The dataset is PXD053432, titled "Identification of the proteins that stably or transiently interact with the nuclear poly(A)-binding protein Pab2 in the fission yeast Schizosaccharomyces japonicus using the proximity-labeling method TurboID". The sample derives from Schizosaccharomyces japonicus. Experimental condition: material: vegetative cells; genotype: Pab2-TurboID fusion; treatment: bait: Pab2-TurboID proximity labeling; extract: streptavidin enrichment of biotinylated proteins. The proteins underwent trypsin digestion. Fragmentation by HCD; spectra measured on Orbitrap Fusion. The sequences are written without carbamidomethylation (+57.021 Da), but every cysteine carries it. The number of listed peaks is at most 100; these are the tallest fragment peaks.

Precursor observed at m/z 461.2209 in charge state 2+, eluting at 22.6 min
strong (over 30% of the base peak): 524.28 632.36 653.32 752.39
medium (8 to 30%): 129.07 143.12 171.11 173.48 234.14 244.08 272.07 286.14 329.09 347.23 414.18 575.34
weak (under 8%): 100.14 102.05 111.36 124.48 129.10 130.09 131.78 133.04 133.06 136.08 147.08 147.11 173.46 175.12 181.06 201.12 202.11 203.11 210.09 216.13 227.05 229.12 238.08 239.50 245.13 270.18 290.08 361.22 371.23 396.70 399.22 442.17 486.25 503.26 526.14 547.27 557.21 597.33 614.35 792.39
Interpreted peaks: a1 = 102.05, y1-H2O = 129.10, y1-NH3 = 130.09, immonium C(cam) = 133.04, y1 = 147.11, y2-H2O = 216.13, y2 = 234.14, b2-H2O = 272.07, GID internal = 286.14, b2 = 290.08, b3-H2O = 329.09, y3 = 347.23, y7²⁺ = 396.70, GIDL internal = 399.22, b4-H2O = 442.17, b5-H2O = 557.21, y5 = 575.34, y6-H2O = 614.35, y6 = 632.36, y7 = 792.39
Plausible peptides:
1) ECGIDLSK | 0.99
Modified residues: only the fixed ones; Intensity explained: 41%; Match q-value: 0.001; Protein match: Nucleocytoplasmic transport chaperone Srp40 (srp40, B6JZT5); Species: Schizosaccharomyces japonicus; Precursor neutral mass: 920.427 Da; Stretches of unproven order: I4-D5